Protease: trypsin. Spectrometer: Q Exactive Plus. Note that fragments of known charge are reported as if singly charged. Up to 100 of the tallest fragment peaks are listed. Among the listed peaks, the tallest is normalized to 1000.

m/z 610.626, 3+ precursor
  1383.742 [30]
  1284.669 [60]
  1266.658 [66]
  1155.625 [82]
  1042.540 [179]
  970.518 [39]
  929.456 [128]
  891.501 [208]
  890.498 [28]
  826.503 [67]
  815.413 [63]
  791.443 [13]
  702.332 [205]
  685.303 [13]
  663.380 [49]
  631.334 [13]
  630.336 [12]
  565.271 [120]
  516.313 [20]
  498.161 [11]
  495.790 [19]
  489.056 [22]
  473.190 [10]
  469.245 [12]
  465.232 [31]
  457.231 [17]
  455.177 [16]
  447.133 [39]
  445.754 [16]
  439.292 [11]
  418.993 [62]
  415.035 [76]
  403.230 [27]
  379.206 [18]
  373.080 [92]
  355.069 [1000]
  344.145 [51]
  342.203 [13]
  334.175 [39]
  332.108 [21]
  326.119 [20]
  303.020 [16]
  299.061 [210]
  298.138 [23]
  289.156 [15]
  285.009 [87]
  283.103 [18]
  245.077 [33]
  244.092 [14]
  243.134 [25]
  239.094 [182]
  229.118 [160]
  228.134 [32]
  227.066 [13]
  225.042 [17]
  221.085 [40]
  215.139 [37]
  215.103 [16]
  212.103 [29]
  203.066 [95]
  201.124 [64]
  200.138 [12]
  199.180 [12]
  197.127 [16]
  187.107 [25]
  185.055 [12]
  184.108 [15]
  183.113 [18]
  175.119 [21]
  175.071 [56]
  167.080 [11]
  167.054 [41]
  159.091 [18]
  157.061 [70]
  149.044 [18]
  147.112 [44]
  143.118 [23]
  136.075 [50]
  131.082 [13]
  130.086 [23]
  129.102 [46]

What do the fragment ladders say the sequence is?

Converting the precursor at m/z 610.626 (3+) to neutral mass gives 1828.856 Da.

y series read C-terminus first; origin at water plus a proton (19.018):
y1 175.119: +156.101 = R
y3 379.206: +204.087 = a gap consistent with F + G
y ion 565.271: +186.065 = a gap consistent with W, or A + D, or E + G
y ion 702.332: +137.061 = H
y ion 815.413: +113.081 = L/I
y ion 929.456: +114.043 = N
y ion 1042.540: +113.084 = L/I
y ion 1155.625: +113.085 = L/I
y ion 1284.669: +129.044 = E
y ion 1383.742: +99.073 = V
Mass difference, last y ion to MH+: 446.12 = unidentified residues

b series (read from the N-terminus; start 1.007, a proton):
b2 203.066: +202.059 = a gap consistent with A + M, or D + S
b3 332.108: +129.042 = E
b4 447.133: +115.025 = D

These singly charged ions give only part of the sequence: <202.059>EDVELLNLH<186.065><204.087>R. L is written for L/I.

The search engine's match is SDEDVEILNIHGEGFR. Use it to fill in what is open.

SD accounts for the 202.059 gap (calc. 202.059).
GE accounts for the 186.065 gap (calc. 186.064).
GF accounts for the 204.087 gap (calc. 204.090).
Peptide mass: 1828.859 Da (calculated).

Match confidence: 99%
Peak labels:
m/z 175.071: a(2)
m/z 175.119: y(1)
m/z 185.055: b(2)-H2O
m/z 203.066: b(2)
m/z 244.092: GEG internal
m/z 332.108: b(3)
m/z 342.203: VEI internal
m/z 344.145: EDV internal
m/z 379.206: y(3)
m/z 447.133: b(4)
m/z 457.231: DVEI internal
m/z 465.232: y(8)++
m/z 473.190: EDVE internal
m/z 565.271: y(5)
m/z 685.303: y(6)-NH3
m/z 702.332: y(6)
m/z 815.413: y(7)
m/z 929.456: y(8)
m/z 1042.540: y(9)
m/z 1155.625: y(10)
m/z 1266.658: y(11)-H2O
m/z 1284.669: y(11)
m/z 1383.742: y(12)